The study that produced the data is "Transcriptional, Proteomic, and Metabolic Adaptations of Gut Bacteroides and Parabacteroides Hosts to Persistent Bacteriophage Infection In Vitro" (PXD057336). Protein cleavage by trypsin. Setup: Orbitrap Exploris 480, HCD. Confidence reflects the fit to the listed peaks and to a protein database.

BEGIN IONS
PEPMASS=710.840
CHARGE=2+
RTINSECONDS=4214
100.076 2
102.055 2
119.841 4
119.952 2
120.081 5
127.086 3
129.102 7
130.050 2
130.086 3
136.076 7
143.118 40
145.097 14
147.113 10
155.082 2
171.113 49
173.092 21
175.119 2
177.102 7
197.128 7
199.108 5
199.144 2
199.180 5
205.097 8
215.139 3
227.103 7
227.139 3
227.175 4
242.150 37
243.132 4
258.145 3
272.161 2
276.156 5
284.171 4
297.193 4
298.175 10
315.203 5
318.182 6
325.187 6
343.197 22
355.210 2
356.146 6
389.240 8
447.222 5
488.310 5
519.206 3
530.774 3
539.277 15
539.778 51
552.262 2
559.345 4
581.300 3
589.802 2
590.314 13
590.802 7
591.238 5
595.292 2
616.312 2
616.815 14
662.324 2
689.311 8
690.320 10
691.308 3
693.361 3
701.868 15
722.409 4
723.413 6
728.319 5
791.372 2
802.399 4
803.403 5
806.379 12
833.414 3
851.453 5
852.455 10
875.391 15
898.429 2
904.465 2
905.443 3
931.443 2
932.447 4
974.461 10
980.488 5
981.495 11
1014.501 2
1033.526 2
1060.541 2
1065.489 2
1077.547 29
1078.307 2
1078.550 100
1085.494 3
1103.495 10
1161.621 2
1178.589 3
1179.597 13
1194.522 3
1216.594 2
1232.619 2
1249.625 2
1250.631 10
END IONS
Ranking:
* GFIEVFDEEAHK (high, 90%)
PTMs: none
Formula: C65H93N15O21
Calculated mass: 1419.6670 Da
Share of listed intensity explained: 14%
Bond coverage: 8 of 11
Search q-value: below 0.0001
Precursor neutral mass: 1419.665 Da
Stretches of unproven order: G1-F2, D7-E9
Peak labels: [(875.39, "y7"), (974.46, "y8"), (1103.50, "y9"), (147.11, "y1"), (205.10, "b2"), (129.10, "y1-H2O"), (177.10, "a2"), (318.18, "b3"), (356.15, "y6-NH3^2+"), (120.08, "imm F"), (447.22, "b4"), (728.32, "y6"), (284.17, "y2"), (130.09, "y1-NH3"), (1085.49, "y9-H2O"), (693.36, "b6"), (1216.59, "y10"), (595.29, "y5-H2O"), (102.06, "imm E"), (355.21, "y3"), (552.26, "y9^2+")]
Probably mixed in: GLATPEEYAVLEK [z=2] - b2 171.11, b3 242.15, y2 276.16, b4 343.20, y3 389.24, y4 488.31, y5 559.35, y6 722.41, y7 851.45, y8 980.49, y9 1077.55, y10 1178.59, y11 1249.63